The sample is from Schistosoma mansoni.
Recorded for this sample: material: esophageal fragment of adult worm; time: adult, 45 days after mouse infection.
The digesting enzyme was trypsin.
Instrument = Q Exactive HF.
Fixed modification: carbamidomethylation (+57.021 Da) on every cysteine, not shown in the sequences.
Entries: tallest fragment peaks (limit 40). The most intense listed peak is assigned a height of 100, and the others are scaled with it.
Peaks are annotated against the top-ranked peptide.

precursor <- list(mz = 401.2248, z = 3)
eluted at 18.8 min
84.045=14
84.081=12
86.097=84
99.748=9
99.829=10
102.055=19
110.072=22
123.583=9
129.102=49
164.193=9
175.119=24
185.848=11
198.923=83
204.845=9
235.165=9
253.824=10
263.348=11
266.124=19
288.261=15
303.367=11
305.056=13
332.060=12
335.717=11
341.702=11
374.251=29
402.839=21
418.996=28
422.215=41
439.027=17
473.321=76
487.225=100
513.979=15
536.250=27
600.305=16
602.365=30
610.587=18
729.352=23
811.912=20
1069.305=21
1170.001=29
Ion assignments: y1 +R at 175.12, y3 +AK at 374.25, y4 +V at 473.32, y5 +E at 602.37, b4 at 487.23, b5 +I at 600.31, b6 +E at 729.35, Imm-E-H2O at 84.05, Imm-K-NH3 at 84.08, Imm-L/I at 86.10, Imm-E at 102.06
Proposed peptide: SRQDIEVAKR (99%)
Modifications: none | Elemental formula: C49H88N18O17 | Calculated monoisotopic mass: 1200.6575 Da | Error: -4.1 ppm | Bonds covered: 5 of 9 | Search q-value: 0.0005 | Precursor neutral mass: 1200.653 Da